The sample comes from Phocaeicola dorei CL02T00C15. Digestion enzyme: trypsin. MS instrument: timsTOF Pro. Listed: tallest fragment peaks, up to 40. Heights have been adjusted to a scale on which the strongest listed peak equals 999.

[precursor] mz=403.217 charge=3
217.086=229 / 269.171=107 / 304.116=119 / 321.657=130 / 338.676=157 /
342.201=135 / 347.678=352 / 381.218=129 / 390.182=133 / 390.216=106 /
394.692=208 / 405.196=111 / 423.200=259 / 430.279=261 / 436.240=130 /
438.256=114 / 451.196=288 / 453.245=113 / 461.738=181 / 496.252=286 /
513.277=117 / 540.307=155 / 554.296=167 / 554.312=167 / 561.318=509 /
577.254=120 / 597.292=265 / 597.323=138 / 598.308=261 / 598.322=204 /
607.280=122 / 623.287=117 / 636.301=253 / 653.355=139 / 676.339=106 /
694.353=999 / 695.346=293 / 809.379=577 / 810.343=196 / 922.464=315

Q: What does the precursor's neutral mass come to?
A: Neutral mass = 3 × (m/z − 1.00728) = 1206.629 Da.

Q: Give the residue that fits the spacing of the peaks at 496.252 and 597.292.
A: Spacing 101.040 -> threonine (T), residue mass 101.048.

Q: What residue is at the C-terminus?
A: Lysine (K)

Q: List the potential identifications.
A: {"ATIIDPTDHPK": "very strong"}

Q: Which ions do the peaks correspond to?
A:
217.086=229 [?] / 269.171=107 [?] / 304.116=119 [?] / 321.657=130 [?] / 338.676=157 [y6-H2O++] /
342.201=135 [internal IID] / 347.678=352 [y6++] / 381.218=129 [y3] / 390.182=133 [?] / 390.216=106 [?] /
394.692=208 [?] / 405.196=111 [y7++] / 423.200=259 [?] / 430.279=261 [?] / 436.240=130 [?] /
438.256=114 [?] / 451.196=288 [internal PTDH] / 453.245=113 [?] / 461.738=181 [y8++] / 496.252=286 [y4] /
513.277=117 [?] / 540.307=155 [?] / 554.296=167 [?] / 554.312=167 [?] / 561.318=509 [?] /
577.254=120 [?] / 597.292=265 [y5] / 597.323=138 [?] / 598.308=261 [?] / 598.322=204 [?] /
607.280=122 [?] / 623.287=117 [?] / 636.301=253 [?] / 653.355=139 [?] / 676.339=106 [y6-H2O] /
694.353=999 [y6] / 695.346=293 [?] / 809.379=577 [y7] / 810.343=196 [?] / 922.464=315 [y8]

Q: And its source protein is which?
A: Phosphate acetyltransferase (pta, A0AAP2H308), residues 67 to 77.

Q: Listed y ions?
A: y3, y4, y5, y6, y7 and y8.

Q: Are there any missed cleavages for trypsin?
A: None.

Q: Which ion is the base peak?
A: m/z 694.353 = y6; the last 6 residues (PTDHPK), charge 1+.